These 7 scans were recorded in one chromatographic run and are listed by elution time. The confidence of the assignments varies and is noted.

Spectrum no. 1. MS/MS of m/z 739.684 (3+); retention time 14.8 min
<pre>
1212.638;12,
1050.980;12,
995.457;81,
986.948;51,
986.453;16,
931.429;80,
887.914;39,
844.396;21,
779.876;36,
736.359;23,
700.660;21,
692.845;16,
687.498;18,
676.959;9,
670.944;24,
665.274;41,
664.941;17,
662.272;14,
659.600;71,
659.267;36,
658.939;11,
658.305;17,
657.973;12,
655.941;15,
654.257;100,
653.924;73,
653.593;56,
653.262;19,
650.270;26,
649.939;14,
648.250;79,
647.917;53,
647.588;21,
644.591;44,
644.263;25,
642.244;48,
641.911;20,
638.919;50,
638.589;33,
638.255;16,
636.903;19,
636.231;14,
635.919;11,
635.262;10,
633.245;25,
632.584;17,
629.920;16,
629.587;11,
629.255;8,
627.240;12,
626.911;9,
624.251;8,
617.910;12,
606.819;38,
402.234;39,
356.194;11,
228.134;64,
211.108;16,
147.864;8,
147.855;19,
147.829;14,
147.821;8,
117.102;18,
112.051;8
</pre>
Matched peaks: 402.234 is y4 | 1212.638 is y12 | 606.819 is y12++ | 692.845 is y14++ | 736.359 is y15++ | 779.876 is y16++ | 844.396 is y17++ | 887.914 is y18++ | 931.429 is y19++ | 995.457 is y20++ | 228.134 is b2 | 356.194 is b3 | 986.453 is y20-H2O++ | 986.948 is y20-NH3++ | 1050.980 is y21-NH3++ | 211.108 is b2-NH3
ID: VQQSSESSGN(deam)SRPQAEAAPGTK
ID confidence: 0.90
Elemental formula: C88H145N29O38 | Intensity explained: 31% | Stretches of unproven order: V1-Q2, G9-N10, S11-A18, P19-K22

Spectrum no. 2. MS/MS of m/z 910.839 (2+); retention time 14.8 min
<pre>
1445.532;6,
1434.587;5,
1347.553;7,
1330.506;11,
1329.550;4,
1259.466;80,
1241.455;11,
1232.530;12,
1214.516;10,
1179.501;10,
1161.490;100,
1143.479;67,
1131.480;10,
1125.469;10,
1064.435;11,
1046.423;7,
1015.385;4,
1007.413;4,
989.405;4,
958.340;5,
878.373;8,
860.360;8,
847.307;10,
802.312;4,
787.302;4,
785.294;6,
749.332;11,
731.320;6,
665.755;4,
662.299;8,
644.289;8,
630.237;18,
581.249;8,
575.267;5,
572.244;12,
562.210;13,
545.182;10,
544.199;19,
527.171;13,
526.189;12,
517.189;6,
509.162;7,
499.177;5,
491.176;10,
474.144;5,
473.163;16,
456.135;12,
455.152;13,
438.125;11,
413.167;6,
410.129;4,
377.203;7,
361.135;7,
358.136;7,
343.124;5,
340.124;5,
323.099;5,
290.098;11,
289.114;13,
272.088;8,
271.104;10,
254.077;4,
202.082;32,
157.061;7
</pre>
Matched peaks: 377.203 is y3 | 847.307 is y7 | 1259.466 is y11 | 630.237 is y11++ | 1330.506 is y12 | 665.755 is y12++ | 1445.532 is y13 | 202.082 is b2 | 289.114 is b3 | 491.176 is b5 | 562.210 is b6 | 575.267 is y5-H3PO4 | 662.299 is y6-H3PO4 | 749.332 is y7-H3PO4 | 878.373 is y8-H3PO4 | 958.340 is y8-H2O | 1007.413 is y9-H3PO4 | 1064.435 is y10-H3PO4 | 1161.490 is y11-H3PO4 | 1241.455 is y11-H2O | 581.249 is y11-H3PO4++ | 1232.530 is y12-H3PO4 | 1347.553 is y13-H3PO4 | 1434.587 is y14-H3PO4 | 271.104 is b3-H2O | 272.088 is b3-NH3 | 358.136 is b4-H2O | 473.163 is b5-H2O | 474.144 is b5-NH3 | 544.199 is b6-H2O | 545.182 is b6-NH3 | 290.098 is internal SSD | 361.135 is internal SSDA | 413.167 is internal PGEE
ID: SNSSDAPGEESSS(ph)ETEK
ID confidence: 0.80
Alternatives: SNSSDAPGEESS(ph)SETEK (confidence 0.10)
Same sequence; the site is what is uncertain.

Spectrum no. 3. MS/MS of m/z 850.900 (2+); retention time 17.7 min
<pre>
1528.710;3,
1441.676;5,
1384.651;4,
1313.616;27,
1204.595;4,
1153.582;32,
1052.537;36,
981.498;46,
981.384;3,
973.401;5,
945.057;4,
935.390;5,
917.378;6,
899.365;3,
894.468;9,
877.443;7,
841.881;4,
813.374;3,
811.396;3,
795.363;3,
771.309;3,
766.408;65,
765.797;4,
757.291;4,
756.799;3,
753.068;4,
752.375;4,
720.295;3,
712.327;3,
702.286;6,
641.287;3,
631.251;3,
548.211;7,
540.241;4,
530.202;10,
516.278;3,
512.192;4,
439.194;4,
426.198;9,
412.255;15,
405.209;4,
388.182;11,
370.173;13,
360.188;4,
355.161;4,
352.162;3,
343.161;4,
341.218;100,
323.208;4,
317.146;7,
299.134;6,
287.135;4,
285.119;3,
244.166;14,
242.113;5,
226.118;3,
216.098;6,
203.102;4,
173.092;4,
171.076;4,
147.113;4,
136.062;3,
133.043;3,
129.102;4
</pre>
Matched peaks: 147.113 is y1 | 244.166 is y2 | 341.218 is y3 | 412.255 is y4 | 766.408 is y7 | 894.468 is y8 | 981.498 is y9 | 1052.537 is y10 | 1153.582 is y11 | 1313.616 is y12 | 1384.651 is y13 | 1441.676 is y14 | 1528.710 is y15 | 173.092 is b2 | 317.146 is b4 | 388.182 is b5 | 548.211 is b6 | 720.295 is b8 | 935.390 is b10 | 129.102 is y1-H2O | 323.208 is y3-H2O | 877.443 is y8-NH3 | 242.113 is b3-H2O | 299.134 is b4-H2O | 370.173 is b5-H2O | 530.202 is b6-H2O | 631.251 is b7-H2O | 702.286 is b8-H2O | 917.378 is b10-H2O | 360.188 is a5 | 216.098 is internal SQ | 226.118 is internal QP | 287.135 is internal ASQ | 355.161 is internal PQE | 426.198 is internal PQEA | 133.043 is C(cam) immonium
ID: ATSGAC(cam)TASQPQEAPPK
ID confidence: 0.99
Elemental formula: C69H113N21O27S | Intensity explained: 83% | Stretches of unproven order: A1-T2, P11-E13

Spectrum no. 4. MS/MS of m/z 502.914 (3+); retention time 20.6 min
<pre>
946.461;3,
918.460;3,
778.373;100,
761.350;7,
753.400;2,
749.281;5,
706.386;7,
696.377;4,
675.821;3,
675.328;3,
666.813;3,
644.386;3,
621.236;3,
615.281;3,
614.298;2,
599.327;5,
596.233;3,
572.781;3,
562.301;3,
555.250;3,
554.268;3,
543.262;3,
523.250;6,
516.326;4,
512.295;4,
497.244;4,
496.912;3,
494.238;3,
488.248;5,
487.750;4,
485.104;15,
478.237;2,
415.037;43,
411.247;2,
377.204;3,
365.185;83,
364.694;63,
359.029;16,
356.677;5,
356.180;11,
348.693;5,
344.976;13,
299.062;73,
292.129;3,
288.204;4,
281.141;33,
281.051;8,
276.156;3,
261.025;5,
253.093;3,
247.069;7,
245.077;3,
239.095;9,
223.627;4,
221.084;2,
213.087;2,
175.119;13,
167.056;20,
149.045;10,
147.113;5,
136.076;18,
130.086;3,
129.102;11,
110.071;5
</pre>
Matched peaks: 175.119 is y1 | 223.627 is y3++ | 281.141 is y4++ | 365.185 is y6++ | 675.821 is y11++ | 562.301 is b4 | 778.373 is b6 | 946.461 is b8 | 666.813 is b11++ | 543.262 is y4-H2O | 614.298 is y5-H2O | 615.281 is y5-NH3 | 356.180 is y6-H2O++ | 761.350 is b6-NH3 | 496.912 is p-H2O+++ | 497.244 is p-NH3+++ | 213.087 is internal DP | 555.250 is internal PAN(deam)RD | 136.076 is Y immonium
ID: RYIETDPAN(deam)RDR
ID confidence: 0.85
Elemental formula: C62H99N21O23 | Intensity explained: 42% | Stretches of unproven order: Y2-E4, T5-D6, P7-A8, R10-D11

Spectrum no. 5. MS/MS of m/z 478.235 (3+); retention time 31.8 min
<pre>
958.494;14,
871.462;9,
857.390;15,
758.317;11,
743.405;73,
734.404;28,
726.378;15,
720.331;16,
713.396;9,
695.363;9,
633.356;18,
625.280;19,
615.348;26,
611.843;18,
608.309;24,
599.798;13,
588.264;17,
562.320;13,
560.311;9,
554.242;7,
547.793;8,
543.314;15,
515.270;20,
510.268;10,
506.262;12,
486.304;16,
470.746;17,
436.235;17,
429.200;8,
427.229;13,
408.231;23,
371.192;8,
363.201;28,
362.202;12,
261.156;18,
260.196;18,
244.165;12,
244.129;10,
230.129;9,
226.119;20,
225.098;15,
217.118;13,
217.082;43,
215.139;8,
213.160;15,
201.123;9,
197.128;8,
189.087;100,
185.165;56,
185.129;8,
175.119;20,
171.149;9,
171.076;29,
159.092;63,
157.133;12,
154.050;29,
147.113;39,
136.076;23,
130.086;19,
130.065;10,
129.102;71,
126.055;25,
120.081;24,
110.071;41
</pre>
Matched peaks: 147.113 is y1 | 261.156 is y2 | 362.202 is y3 | 562.320 is y5 | 633.356 is y6 | 734.404 is y7 | 871.462 is y8 | 436.235 is y8++ | 958.494 is y9 | 515.270 is y10++ | 608.309 is y11++ | 217.082 is b2 | 129.102 is y1-H2O | 130.086 is y1-NH3 | 244.129 is y2-NH3 | 615.348 is y6-H2O | 427.229 is y8-H2O++ | 470.746 is y9-H2O++ | 506.262 is y10-H2O++ | 599.798 is y11-NH3++ | 189.087 is a2 | 197.128 is internal LT-H2O | 201.123 is internal SL | 215.139 is internal LT | 225.098 is internal SH | 110.071 is H immonium | 159.092 is W immonium
ID: SEWASHTASLTNK as its M+1 isotope
ID confidence: 0.99
Elemental formula: C61H94N18O22 | Intensity explained: 51% | Stretches of unproven order: S1-E2, S9-L10

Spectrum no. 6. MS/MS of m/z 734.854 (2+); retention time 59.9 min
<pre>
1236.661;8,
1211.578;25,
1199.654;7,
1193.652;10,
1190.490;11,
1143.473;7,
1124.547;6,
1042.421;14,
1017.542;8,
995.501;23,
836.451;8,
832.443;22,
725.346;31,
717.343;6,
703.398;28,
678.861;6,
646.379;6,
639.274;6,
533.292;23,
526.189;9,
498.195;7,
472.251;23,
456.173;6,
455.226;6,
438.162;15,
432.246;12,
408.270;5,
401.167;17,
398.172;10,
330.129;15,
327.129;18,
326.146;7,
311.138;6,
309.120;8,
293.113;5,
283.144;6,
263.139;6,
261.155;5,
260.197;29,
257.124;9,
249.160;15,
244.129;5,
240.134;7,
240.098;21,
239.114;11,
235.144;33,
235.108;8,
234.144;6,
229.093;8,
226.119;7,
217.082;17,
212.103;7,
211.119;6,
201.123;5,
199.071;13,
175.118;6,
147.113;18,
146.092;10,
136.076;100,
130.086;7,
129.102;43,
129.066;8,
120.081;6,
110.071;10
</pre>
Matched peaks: 147.113 is y1 | 260.197 is y2 | 432.246 is y4 | 533.292 is y5 | 646.379 is y6 | 703.398 is y7 | 832.443 is y8 | 995.501 is y9 | 1124.547 is y10 | 1211.578 is y11 | 257.124 is b2 | 129.102 is y1-H2O | 130.086 is y1-NH3 | 239.114 is b2-H2O | 240.098 is b2-NH3 | 326.146 is b3-H2O | 327.129 is b3-NH3 | 456.173 is b4-NH3 | 1190.490 is b11-H2O | 725.346 is p-H2O++ | 199.071 is internal SE-H2O | 217.082 is internal SE | 293.113 is internal EY | 136.076 is Y immonium
ID: QQSEYEGLTGDLK as its M+1 isotope
ID confidence: 0.99
Elemental formula: C62H98N16O25 | Intensity explained: 57% | Stretches of unproven order: G10-D11

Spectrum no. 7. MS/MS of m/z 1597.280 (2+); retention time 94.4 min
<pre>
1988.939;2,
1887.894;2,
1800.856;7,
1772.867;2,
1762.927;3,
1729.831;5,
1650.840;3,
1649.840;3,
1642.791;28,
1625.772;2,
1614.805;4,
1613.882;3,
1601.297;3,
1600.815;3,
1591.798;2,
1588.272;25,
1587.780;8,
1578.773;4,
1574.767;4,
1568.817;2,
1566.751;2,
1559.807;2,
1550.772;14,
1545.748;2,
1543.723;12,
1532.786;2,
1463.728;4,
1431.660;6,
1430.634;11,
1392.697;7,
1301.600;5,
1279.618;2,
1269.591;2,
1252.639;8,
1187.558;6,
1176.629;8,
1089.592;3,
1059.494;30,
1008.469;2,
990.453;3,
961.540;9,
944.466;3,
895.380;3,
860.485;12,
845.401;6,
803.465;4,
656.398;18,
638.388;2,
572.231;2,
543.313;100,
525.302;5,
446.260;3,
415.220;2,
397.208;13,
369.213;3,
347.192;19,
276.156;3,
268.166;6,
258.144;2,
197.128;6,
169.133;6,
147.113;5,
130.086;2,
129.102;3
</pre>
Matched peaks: 147.113 is y1 | 276.156 is y2 | 347.192 is y3 | 446.260 is y4 | 543.313 is y5 | 656.398 is y6 | 803.465 is y7 | 860.485 is y8 | 961.540 is y9 | 1089.592 is y10 | 1176.629 is y11 | 1392.697 is y13 | 1463.728 is y14 | 1550.772 is y15 | 1649.840 is y16 | 1762.927 is y17 | 1252.639 is y23++ | 845.401 is b7 | 944.466 is b8 | 1059.494 is b9 | 1187.558 is b10 | 1301.600 is b11 | 1430.634 is b12 | 1543.723 is b13 | 1642.791 is b14 | 1729.831 is b15 | 1800.856 is b16 | 1887.894 is b17 | 129.102 is y1-H2O | 130.086 is y1-NH3 | 258.144 is y2-H2O | 525.302 is y5-H2O | 638.388 is y6-H2O | 1625.772 is b14-NH3 | 1614.805 is a14 | 1772.867 is a16 | 1587.780 is p-H2O++ | 1588.272 is p-NH3++ | 169.133 is internal PV-CO | 197.128 is internal PV | 268.166 is internal PVA | 397.208 is internal PVAE | 1650.840 is y16 M+1
ID: TTEELDRVDQNELVSASESQTGFLPVAEK as its M+1 isotope
ID confidence: 0.99
Elemental formula: C135H218N36O53 | Intensity explained: 88% | Stretches of unproven order: T1-D6

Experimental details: The origin of the sample is Mus musculus. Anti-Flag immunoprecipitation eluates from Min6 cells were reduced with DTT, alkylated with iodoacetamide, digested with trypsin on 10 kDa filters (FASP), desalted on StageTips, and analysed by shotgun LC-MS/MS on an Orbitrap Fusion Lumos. The sample: strain: Min6; material: pancreatic beta cell line cells; treatment: anti-Flag pull-down; extract: Flag immunoprecipitation eluate. Digestion was done with trypsin. Precursors were fragmented using HCD; instrument: Orbitrap Fusion Lumos.